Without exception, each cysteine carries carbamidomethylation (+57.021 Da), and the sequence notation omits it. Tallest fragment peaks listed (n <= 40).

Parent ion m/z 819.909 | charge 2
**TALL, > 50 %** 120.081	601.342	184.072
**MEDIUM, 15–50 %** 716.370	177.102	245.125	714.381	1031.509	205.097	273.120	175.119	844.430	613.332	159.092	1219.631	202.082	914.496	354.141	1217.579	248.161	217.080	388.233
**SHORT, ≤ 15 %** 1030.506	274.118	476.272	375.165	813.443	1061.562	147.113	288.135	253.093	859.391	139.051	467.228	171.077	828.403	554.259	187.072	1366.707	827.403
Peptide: GSGAFGTFTVTHDITK
Posterior probability: 99%
Modified residues: none
Formula: C73H111N19O24
Share of listed intensity explained: 57%
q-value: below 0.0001
Fragment matches: 120.081 imm. F; 184.072 b3-H2O; 177.102 internal-FG-CO; 245.125 a4; 714.381 y6; 205.097 internal-FG; 273.120 b4; 613.332 y5; 1219.631 y11; 202.082 b3; 914.496 y8; 354.141 internal-THD; 248.161 y2; 476.272 y4; 813.443 y7; 1061.562 y9; 147.113 y1; 253.093 internal-HD; 467.228 internal-THDI; 1366.707 y12

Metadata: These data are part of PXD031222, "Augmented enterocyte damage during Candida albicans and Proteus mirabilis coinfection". Species in the dataset: Candida albicans and Proteus mirabilis HI4320. Protease used: trypsin. Which instrument? Q Exactive HF.